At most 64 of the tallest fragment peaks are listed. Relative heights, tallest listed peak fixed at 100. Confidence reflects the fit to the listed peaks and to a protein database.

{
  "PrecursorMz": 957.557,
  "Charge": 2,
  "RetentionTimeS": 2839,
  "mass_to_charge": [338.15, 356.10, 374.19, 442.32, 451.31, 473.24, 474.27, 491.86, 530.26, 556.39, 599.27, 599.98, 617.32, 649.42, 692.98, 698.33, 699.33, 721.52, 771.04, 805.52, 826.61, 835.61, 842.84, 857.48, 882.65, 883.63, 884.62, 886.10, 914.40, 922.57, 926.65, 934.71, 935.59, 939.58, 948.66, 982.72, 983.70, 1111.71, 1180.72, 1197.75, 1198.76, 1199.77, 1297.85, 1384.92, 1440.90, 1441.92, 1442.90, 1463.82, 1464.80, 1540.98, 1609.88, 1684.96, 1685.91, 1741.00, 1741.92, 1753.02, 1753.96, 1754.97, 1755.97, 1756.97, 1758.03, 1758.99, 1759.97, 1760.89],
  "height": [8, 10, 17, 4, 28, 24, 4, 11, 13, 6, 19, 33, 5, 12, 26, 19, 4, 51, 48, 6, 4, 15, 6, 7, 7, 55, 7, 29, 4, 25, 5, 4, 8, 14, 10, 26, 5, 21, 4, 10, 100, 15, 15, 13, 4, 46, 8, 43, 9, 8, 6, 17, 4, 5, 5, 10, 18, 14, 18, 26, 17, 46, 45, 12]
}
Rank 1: (ac)-TTEVGSVSEVK(tmtpro)K(tmtpro)
Match confidence: near certain
Modifications: acetylation on the N-terminus, a TMTpro tag on K11 and a TMTpro tag on K12
Formula: C71[13C]14H146N16[15N]4O28
Monoisotopic mass: 1913.0967 Da
Protein's organism: Homo sapiens
Marked peaks: 356.10 [b3-H2O], 374.19 [b3], 451.31 [y1], 473.24 [b4], 474.27 [b4 isotope], 530.26 [b5], 599.27 [b6-H2O], 617.32 [b6], 649.42 [y6++], 692.98 [y7++], 698.33 [b7-H2O], 699.33 [b7-H2O isotope], 721.52 [y8++], 771.04 [y9++], 826.61 [y10-H2O++], 835.61 [y10++], 883.63 [y2], 884.62 [y2 isotope], 886.10 [y11++], 914.40 [b9-H2O], 948.66 [prec-H2O++], 982.72 [y3], 983.70 [y3 isotope], 1111.71 [y4], 1180.72 [y5-H2O], 1198.76 [y5], 1199.77 [y5 isotope], 1297.85 [y6], 1384.92 [y7], 1441.92 [y8], 1442.90 [y8 isotope], 1463.82 [b11], 1464.80 [b11 isotope], 1540.98 [y9], 1753.02 [y11-H2O], 1753.96 [y11-NH3], 1754.97 [y11-NH3 isotope]

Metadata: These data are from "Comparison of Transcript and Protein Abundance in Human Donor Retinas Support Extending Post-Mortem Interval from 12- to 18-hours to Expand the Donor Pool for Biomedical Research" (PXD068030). The origin of the sample is Homo sapiens. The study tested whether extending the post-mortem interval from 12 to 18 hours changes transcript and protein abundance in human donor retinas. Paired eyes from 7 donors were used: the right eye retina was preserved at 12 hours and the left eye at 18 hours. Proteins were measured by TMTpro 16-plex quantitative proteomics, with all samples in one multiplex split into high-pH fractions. Experimental condition: material: retina (macular punch inferior to fovea); mixed in multiplex: post-mortem interval 12 h and 18 h, 7 donors; fraction: high pH fraction 21% acetonitrile. Protease for the digest: trypsin. Measured on Orbitrap Eclipse (CID). Expect fragment mass errors of up to 0.5 m/z.